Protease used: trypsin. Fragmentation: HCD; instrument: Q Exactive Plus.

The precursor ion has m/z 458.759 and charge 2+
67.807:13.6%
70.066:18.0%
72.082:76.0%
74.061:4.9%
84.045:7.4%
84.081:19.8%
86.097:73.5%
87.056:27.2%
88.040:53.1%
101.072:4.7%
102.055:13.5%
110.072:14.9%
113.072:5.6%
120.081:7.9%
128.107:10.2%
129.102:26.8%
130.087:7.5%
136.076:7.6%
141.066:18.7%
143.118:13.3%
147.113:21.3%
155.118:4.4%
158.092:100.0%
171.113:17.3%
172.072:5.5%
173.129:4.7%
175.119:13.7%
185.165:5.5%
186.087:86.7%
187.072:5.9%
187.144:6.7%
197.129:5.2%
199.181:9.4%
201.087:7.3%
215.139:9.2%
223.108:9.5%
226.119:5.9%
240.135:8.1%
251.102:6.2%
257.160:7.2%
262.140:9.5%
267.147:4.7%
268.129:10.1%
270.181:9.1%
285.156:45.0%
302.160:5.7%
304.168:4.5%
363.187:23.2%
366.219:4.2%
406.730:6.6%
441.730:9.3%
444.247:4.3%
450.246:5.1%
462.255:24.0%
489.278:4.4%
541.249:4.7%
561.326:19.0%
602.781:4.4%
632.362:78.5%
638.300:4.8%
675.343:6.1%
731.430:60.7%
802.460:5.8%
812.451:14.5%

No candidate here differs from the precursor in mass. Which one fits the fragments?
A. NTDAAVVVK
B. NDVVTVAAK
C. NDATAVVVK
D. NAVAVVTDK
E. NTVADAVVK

Best fit: D

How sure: 0.99
Peak annotations:
- 72.082: imm(V)
- 74.061: imm(T)
- 84.081: imm(K-NH3)
- 87.056: a1
- 88.040: imm(D)
- 129.102: y1-H2O
- 130.087: y1-NH3
- 143.118: int. AV-CO
- 147.113: y1
- 158.092: a2
- 171.113: int. AV
- 186.087: b2
- 257.160: a3
- 262.140: y2
- 267.147: b3-H2O
- 268.129: b3-NH3
- 270.181: int. VAV
- 285.156: b3
- 363.187: y3
- 366.219: y7++
- 444.247: y4-H2O
- 450.246: parent-NH3++
- 462.255: y4
- 561.326: y5
- 632.362: y6
- 731.430: y7
- 802.460: y8